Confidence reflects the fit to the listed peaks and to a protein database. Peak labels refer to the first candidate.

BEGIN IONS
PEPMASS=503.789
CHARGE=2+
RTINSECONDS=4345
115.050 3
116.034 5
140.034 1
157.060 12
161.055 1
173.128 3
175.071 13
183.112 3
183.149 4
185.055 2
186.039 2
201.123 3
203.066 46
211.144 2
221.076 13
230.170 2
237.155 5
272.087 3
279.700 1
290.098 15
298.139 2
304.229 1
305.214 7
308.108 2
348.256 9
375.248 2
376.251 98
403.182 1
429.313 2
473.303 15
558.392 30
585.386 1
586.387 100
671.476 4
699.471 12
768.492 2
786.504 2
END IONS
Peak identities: y2 = 221.076, y3 = 308.108, b1 = 376.251, b2 = 473.303, b3 = 586.387, b4 = 699.471, b5 = 786.504, y2-H2O = 203.066, y3-H2O = 290.098, y4-H2O = 403.182, b5-H2O = 768.492, a1 = 348.256, a3 = 558.392, a4 = 671.476, LS-CO internal = 173.128, LS-H2O internal = 183.112, PI-CO internal = 183.149, LS internal = 201.123, PI internal = 211.144, whole tag = 305.214
Top hit: (+304.21)-APILSDS
Assignment confidence: probable
PTMs: a TMTpro tag on the N-terminus
Elemental formula: C38[13C]7H76N8[15N]2O15
Cleavages seen: 5 of 6
Source protein: Serine protease 1 (PRSS1, P00760)
Taxon: Bos taurus
Peptide ends: one end was not made by the enzyme
Order taken from the database: D6-S7

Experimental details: In terms of species, the sample is from Homo sapiens. Proteolysis was carried out with trypsin. The measurements used Orbitrap Exploris 480 as the mass spectrometer and HCD for fragmentation.